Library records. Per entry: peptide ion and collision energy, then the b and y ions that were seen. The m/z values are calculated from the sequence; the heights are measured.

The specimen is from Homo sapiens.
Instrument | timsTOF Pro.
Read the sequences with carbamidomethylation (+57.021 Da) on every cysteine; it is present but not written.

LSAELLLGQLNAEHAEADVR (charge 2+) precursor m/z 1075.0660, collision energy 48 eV
274.187 | 40 y2; 401.203 | 92 b4
460.251 | 99 y4; 514.287 | 66 b5
627.371 | 60 b6; 660.331 | 37 y6
740.455 | 56 b7; 797.477 | 94 b8
925.535 | 15 b9; 1111.513 | 100 y10
1409.677 | 37 y13

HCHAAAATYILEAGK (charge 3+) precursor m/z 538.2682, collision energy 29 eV
253.600 | 95 b4^2+; 275.171 | 83 y3
360.156 | 6 b7^2+; 506.193 | 67 b4
517.298 | 59 y5; 605.295 | 54 b11^2+
630.382 | 13 y6; 648.267 | 100 b6
719.304 | 64 b7; 793.445 | 29 y7
894.493 | 50 y8

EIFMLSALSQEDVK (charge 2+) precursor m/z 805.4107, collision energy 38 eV
390.202 | 100 b3; 490.251 | 74 y4
521.243 | 79 b4; 618.309 | 87 y5
634.327 | 80 b5; 705.341 | 76 y6
721.359 | 67 b6; 818.425 | 23 y7
889.463 | 56 y8; 976.495 | 44 y9
1089.579 | 87 y10; 1220.619 | 8 y11
1367.688 | 44 y12

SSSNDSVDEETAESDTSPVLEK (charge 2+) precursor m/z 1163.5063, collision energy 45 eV
578.205 | 47 b6; 585.361 | 100 y5
1104.542 | 57 y10; 1151.433 | 64 b11
1276.627 | 78 y12

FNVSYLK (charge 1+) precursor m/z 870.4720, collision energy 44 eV
423.260 | 57 y3; 510.292 | 74 y4
609.361 | 63 y5; 611.282 | 95 b5
723.404 | 65 y6; 724.366 | 100 b6

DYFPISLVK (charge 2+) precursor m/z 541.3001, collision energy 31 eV
279.098 | 84 b2; 426.166 | 53 b3
446.297 | 100 y4; 656.434 | 56 y6
803.503 | 39 y7

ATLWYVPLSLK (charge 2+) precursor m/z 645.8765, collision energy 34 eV
347.229 | 17 y3; 472.255 | 22 b4
557.366 | 91 y5; 656.434 | 43 y6
734.387 | 21 b6; 819.497 | 100 y7
1005.577 | 42 y8; 1118.661 | 19 y9

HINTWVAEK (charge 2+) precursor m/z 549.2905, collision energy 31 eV
251.150 | 50 b2; 276.155 | 27 y2
347.193 | 61 y3; 446.261 | 31 y4
466.241 | 61 b4; 632.340 | 16 y5
652.320 | 28 b5; 733.388 | 54 y6
751.389 | 62 b6; 822.426 | 78 b7
847.431 | 100 y7; 951.468 | 50 b8
960.515 | 32 y8

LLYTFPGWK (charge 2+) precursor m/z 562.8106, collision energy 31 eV
333.192 | 80 y2; 487.266 | 100 y4
634.335 | 67 y5; 735.382 | 72 y6
735.408 | 39 b6; 898.446 | 49 y7

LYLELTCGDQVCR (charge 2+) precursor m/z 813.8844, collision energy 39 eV
277.155 | 30 b2; 335.150 | 53 y2
390.239 | 88 b3; 434.218 | 49 y3
519.281 | 77 b4; 562.277 | 15 y4
632.365 | 30 b5; 677.304 | 34 y5
733.413 | 28 b6; 734.325 | 98 y6
893.444 | 15 b7; 894.356 | 89 y7
995.403 | 100 y8; 1108.487 | 67 y9
1193.551 | 15 b10; 1237.530 | 51 y10
1292.619 | 29 b11; 1350.614 | 20 y11
1452.650 | 3 b12

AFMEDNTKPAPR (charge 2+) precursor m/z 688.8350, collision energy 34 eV
272.172 | 54 y2; 440.262 | 100 y4
479.196 | 85 b4; 669.404 | 43 y6
708.266 | 52 b6; 783.447 | 41 y7
809.313 | 46 b7; 898.474 | 44 y8
1027.517 | 32 y9; 1034.461 | 77 b9
1158.557 | 8 y10; 1305.626 | 69 y11

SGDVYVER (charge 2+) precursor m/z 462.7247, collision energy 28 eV
403.230 | 100 y3; 566.293 | 65 y4
665.362 | 72 y5; 780.389 | 59 y6
837.410 | 77 y7

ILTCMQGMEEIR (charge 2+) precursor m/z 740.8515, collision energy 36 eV
227.175 | 80 b2; 288.203 | 71 y2
328.223 | 100 b3; 488.254 | 44 b4
546.288 | 66 y4; 677.329 | 33 y5
734.350 | 49 y6; 747.353 | 68 b6
862.409 | 59 y7; 993.449 | 34 y8
1153.480 | 23 y9; 1254.528 | 31 y10

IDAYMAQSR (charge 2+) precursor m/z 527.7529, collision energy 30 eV
229.118 | 52 b2; 300.155 | 30 b3
390.210 | 63 y3; 461.247 | 39 y4
463.219 | 35 b4; 592.287 | 100 y5
594.259 | 48 b5; 755.350 | 21 y6
826.388 | 91 y7; 941.415 | 86 y8